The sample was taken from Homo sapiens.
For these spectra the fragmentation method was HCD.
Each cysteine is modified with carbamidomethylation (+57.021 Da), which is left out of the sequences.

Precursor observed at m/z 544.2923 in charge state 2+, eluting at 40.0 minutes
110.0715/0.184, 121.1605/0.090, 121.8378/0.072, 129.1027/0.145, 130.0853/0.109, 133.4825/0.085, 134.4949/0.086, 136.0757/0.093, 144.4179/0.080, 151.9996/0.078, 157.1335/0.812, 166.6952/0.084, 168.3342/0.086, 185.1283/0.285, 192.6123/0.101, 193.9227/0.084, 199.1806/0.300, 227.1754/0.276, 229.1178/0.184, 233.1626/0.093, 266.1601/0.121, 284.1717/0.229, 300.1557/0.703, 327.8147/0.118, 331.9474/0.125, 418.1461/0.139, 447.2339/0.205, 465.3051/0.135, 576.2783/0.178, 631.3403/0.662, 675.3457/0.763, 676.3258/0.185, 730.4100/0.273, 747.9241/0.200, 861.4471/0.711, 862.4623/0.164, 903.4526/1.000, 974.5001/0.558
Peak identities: y2 = 284.17, y3 = 447.23, y4 = 576.28, y5 = 675.35, y7 = 903.45, y8 = 974.50, b2 = 185.13, b3 = 300.16, y1-H2O = 129.10, y1-NH3 = 130.09, y2-H2O = 266.16, a2 = 157.13, DL internal = 229.12, Imm-H = 110.07, Imm-Y = 136.08
Interpretation: LADLVEYHK (confidence 0.99)
Mods: none | Monoisotopic mass: 1086.5710 Da | Intensity explained: 57% | Backbone bonds with an ion: 7 of 8 | From protein: SH2 domain-containing protein 4A (SH2D4A, Q9H788) | Species: Homo sapiens | Stretches of unproven order: H8-K9